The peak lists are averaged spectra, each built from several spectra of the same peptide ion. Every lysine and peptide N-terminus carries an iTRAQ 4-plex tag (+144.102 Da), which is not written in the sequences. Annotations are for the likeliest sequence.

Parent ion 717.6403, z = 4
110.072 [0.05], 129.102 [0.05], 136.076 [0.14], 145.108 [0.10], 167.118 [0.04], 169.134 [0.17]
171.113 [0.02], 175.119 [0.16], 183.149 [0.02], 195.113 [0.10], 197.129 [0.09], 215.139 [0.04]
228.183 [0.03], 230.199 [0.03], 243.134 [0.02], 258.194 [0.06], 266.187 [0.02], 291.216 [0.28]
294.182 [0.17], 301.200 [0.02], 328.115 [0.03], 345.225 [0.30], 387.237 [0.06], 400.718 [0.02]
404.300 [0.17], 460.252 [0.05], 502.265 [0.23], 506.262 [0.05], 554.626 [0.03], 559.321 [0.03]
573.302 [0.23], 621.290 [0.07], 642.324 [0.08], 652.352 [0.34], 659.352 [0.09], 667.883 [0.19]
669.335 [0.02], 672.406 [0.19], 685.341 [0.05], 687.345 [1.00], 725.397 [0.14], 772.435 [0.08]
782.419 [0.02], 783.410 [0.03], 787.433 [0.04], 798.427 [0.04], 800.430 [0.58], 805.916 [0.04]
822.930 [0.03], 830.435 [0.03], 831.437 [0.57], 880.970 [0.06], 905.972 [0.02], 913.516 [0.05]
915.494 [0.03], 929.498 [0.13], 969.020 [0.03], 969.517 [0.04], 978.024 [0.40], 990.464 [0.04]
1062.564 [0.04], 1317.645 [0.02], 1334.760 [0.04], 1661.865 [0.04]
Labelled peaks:
tag ion	145.11
internal-PP-CO	167.12
internal-PV-CO	169.13
internal-AV	171.11
y1	175.12
internal-PP	195.11
internal-PV	197.13
a1	230.20
b1	258.19
internal-PPV	294.18
internal-PDD	328.12
y3	345.23
b2	387.24
y4	460.25
b3	502.27
internal-PPVPD	506.26
y13^3+	554.63
y5	559.32
b4	573.30
internal-PPVPDD	621.29
y16^3+	652.35
a5	659.35
y10^2+	667.88
b5-H2O	669.34
y6	672.41
b5	687.35
y11^2+	725.40
a6	772.44
b6-H2O	782.42
b6-NH3	783.41
y7	787.43
b6	800.43
y13-NH3^2+	822.93
y13^2+	831.44
y14^2+	880.97
b7	913.52
y8	915.49
y15^2+	929.50
y16-H2O^2+	969.02
y16-NH3^2+	969.52
y16^2+	978.02
y9	1062.56
y10	1334.76
y13	1661.87
Assignment: IEDANLIPPVPDDKFQDLVDAVR
Chance of being right: 0.99
Modifications: only the fixed ones
Monoisotopic mass: 2866.5320 Da
Matched intensity: 84%
Backbone bonds with an ion: 20 of 22

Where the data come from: The sample was prepared from Plasmodium falciparum. The method of fragmentation was HCD.